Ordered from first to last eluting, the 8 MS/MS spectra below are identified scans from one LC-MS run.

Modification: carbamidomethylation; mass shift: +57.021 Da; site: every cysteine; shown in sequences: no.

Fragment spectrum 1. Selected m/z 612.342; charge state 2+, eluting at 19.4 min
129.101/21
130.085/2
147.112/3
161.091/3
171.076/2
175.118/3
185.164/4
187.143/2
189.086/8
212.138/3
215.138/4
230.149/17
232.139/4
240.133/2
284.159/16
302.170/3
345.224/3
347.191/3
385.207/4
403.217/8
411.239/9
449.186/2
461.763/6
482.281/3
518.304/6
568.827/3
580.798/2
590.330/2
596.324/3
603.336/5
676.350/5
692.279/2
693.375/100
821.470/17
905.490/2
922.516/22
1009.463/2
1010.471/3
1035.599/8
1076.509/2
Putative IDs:
  STLTKPNHIGR [0.99]
Modified residues: none
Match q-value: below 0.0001
Fragment assignments: 175.118 [y1] | 232.139 [y2] | 345.224 [y3] | 482.281 [y4] | 596.324 [y5] | 693.375 [y6] | 347.191 [y6(2+)] | 821.470 [y7] | 411.239 [y7(2+)] | 922.516 [y8] | 461.763 [y8(2+)] | 1035.599 [y9] | 518.304 [y9(2+)] | 568.827 [y10(2+)] | 189.086 [b2] | 302.170 [b3] | 403.217 [b4] | 676.350 [y6-17] | 905.490 [y8-17] | 171.076 [b2-18] | 284.159 [b3-18] | 385.207 [b4-18] | 161.091 [a2] | 603.336 [prec-18(2+)] | 187.143 [internal TL-28] | 212.138 [internal TK-18] | 215.138 [internal TL] | 230.149 [internal TK]

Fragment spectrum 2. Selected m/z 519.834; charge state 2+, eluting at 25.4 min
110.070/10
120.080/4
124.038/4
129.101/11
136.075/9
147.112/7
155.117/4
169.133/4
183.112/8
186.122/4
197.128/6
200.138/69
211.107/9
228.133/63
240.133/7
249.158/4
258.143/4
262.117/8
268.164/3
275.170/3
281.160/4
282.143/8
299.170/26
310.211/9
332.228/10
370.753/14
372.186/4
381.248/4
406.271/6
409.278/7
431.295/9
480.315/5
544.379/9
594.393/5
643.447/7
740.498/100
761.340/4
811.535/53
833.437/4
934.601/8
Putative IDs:
  NLAPVLVGKK [0.99]
Modified residues: none
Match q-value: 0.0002
From protein: WG repeat-containing protein (Fjoh_1108, A5FKY2)
Fragment assignments: 147.112 [y1] | 332.228 [y3] | 431.295 [y4] | 544.379 [y5] | 643.447 [y6] | 740.498 [y7] | 370.753 [y7(2+)] | 811.535 [y8] | 406.271 [y8(2+)] | 228.133 [b2] | 299.170 [b3] | 129.101 [y1-18] | 211.107 [b2-17] | 281.160 [b3-18] | 282.143 [b3-17] | 200.138 [a2] | 169.133 [internal PV-28] | 186.122 [internal GK] | 197.128 [internal PV] | 268.164 [internal APV] | 310.211 [internal PVL] | 381.248 [internal LAPV] | 409.278 [internal PVLV] | 594.393 [internal PVLVGK]

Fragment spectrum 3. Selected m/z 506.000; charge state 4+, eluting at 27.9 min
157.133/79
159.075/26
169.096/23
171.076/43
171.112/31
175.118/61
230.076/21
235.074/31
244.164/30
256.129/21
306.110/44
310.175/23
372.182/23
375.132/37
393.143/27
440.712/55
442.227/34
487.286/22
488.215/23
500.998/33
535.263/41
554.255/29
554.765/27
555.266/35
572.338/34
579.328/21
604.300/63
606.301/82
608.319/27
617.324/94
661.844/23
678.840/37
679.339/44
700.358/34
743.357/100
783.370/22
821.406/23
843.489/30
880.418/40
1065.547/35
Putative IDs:
  ALTGNDEIVDIHHAGTAMR [0.90]
Modified residues: none
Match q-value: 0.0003
From protein: 3-phosphoshikimate 1-carboxyvinyltransferase (aroA, A5FMM6)
Fragment assignments: 175.118 [y1] | 535.263 [y5] | 606.301 [y6] | 743.357 [y7] | 372.182 [y7(2+)] | 880.418 [y8] | 440.712 [y8(2+)] | 554.765 [y10(2+)] | 604.300 [y11(2+)] | 554.255 [b6-18] | 157.133 [a2] | 555.266 [y10(2+) isotope]

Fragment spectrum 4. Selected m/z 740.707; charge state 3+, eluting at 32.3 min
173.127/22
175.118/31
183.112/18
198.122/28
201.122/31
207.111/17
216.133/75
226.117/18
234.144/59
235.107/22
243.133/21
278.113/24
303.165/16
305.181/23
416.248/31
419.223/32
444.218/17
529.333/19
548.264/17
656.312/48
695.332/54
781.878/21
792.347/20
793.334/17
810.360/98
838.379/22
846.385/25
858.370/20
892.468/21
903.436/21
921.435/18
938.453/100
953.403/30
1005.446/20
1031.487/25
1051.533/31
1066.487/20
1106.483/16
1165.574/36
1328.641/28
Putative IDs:
  ISSKLESFYNIKDFENASK [0.99]
Modified residues: none
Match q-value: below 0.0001
From protein: Uncharacterized protein (Fjoh_0657, A5FM81)
Fragment assignments: 234.144 [y2] | 305.181 [y3] | 419.223 [y4] | 548.264 [y5] | 695.332 [y6] | 810.360 [y7] | 938.453 [y8] | 1051.533 [y9] | 1165.574 [y10] | 1328.641 [y11] | 781.878 [y13(2+)] | 201.122 [b2] | 416.248 [b4] | 529.333 [b5] | 892.468 [b8] | 216.133 [y2-18] | 792.347 [y7-18] | 793.334 [y7-17] | 921.435 [y8-17] | 656.312 [y11-17(2+)] | 183.112 [b2-18] | 173.127 [a2] | 207.111 [internal SF-28] | 235.107 [internal SF] | 243.133 [internal LE] | 278.113 [internal YN] | 303.165 [internal SSK]

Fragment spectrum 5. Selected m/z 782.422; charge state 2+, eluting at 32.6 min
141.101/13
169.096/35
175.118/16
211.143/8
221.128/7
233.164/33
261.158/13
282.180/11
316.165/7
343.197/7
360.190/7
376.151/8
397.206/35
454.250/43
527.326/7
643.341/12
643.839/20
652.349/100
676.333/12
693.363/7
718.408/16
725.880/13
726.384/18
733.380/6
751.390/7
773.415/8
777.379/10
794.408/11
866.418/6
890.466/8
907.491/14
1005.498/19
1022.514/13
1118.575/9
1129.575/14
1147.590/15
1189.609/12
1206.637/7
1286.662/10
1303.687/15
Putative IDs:
  IFPAIDLTSSSTRR [0.99]
Modified residues: none
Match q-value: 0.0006
From protein: Transcription termination factor Rho (rho, A5FAW0)
Fragment assignments: 175.118 [y1] | 693.363 [y6] | 794.408 [y7] | 907.491 [y8] | 454.250 [y8(2+)] | 1022.514 [y9] | 1206.637 [y11] | 1303.687 [y12] | 652.349 [y12(2+)] | 725.880 [y13(2+)] | 261.158 [b2] | 676.333 [y6-17] | 777.379 [y7-17] | 890.466 [y8-17] | 1005.498 [y9-17] | 1118.575 [y10-17] | 1189.609 [y11-17] | 1286.662 [y12-17] | 643.341 [y12-18(2+)] | 643.839 [y12-17(2+)] | 233.164 [a2] | 773.415 [prec-18(2+)] | 141.101 [internal PA-28] | 169.096 [internal PA] | 282.180 [internal PAI] | 316.165 [internal FPA] | 397.206 [internal PAID] | 726.384 [y13(2+) isotope]

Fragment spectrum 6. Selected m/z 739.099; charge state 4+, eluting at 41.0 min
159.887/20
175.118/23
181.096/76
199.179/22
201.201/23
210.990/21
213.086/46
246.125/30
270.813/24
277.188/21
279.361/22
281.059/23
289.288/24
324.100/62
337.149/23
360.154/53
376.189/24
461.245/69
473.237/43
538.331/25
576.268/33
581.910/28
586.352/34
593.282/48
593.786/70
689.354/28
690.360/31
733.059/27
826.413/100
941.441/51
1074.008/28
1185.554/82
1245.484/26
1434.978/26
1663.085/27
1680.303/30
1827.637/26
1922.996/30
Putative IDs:
  YCINQKPDFIIFDNPFDHLDQASR [0.90]
Modified residues: only the fixed ones
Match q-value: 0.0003
From protein: ABC transporter related (Fjoh_2622, A5FGL8)
Fragment assignments: 175.118 [y1] | 461.245 [y4] | 576.268 [y5] | 689.354 [y6] | 826.413 [y7] | 941.441 [y8] | 1185.554 [y10] | 593.282 [y10(2+)] | 1074.008 [y18(2+)] | 324.100 [b2] | 360.154 [internal PDF] | 473.237 [internal PDFI] | 593.786 [y10(2+) isotope]

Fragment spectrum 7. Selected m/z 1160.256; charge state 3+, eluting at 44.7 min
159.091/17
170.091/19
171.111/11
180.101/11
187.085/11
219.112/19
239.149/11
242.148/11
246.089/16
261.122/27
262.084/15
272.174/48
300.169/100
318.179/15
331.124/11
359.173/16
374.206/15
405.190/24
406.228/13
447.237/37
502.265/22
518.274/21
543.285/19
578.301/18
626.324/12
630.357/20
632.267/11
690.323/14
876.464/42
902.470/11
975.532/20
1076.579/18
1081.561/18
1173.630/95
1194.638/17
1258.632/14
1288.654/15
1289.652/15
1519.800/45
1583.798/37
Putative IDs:
  IWFAVDNTFATPYLQKPLDLGADIVM(ox)HSATK [0.90]
Modified residues: oxidation on M26
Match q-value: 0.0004
From protein: Cystathionine gamma-lyase (Fjoh_0710, A5FM18)
Fragment assignments: 406.228 [y4] | 543.285 [y5] | 690.323 [y6] | 902.470 [y8] | 1258.632 [y12] | 1583.798 [y15] | 300.169 [b2] | 447.237 [b3] | 518.274 [b4] | 626.324 [y6-64] | 1081.561 [y11-64] | 1194.638 [y12-64] | 1519.800 [y15-64] | 272.174 [a2] | 242.148 [internal LGA] | 318.179 [internal FAV] | 331.124 [internal DNT] | 374.206 [internal PYL] | 405.190 [internal WFA] | 502.265 [internal PYLQ] | 630.357 [internal PYLQK] | 159.091 [Imm-W]

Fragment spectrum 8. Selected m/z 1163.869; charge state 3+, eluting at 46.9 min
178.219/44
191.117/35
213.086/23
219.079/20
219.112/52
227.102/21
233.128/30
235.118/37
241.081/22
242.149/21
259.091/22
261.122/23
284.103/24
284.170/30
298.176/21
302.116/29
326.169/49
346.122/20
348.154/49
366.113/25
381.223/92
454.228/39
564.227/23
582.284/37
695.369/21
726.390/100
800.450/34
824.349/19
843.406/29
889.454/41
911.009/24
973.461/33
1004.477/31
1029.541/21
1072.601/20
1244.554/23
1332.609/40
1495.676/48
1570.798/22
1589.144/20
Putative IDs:
  FAEESPYPDLQQLYDVVYAQEDYPFTPHK [0.90]
Modified residues: none
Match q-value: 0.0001
From protein: Pyruvate dehydrogenase E1 component subunit alpha (pdhA, A5FJN8)
Fragment assignments: 284.170 [y2] | 381.223 [y3] | 191.117 [y3(2+)] | 726.390 [y6] | 889.454 [y7] | 1004.477 [y8] | 1332.609 [y11] | 1495.676 [y12] | 219.112 [b2] | 348.154 [b3] | 564.227 [b5] | 824.349 [b7] | 233.128 [y4-17(2+)] | 1244.554 [y10-17] | 213.086 [internal PD] | 235.118 [internal PH] | 241.081 [internal EE-18] | 242.149 [internal LQ] | 259.091 [internal EE] | 261.122 [internal PY] | 326.169 [internal PDL] | 346.122 [internal EES] | 454.228 [internal PDLQ] | 582.284 [internal PDLQQ] | 695.369 [internal PDLQQL]

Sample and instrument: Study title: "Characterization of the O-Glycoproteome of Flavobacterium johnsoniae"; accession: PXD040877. The sample derives from Flavobacterium johnsoniae UW101. The sample: strain: UW101; material: soluble fraction; extract: SDS-PAGE gel bands, trypsin digest. Proteolytic enzyme: trypsin. Instrument = Orbitrap Fusion Lumos.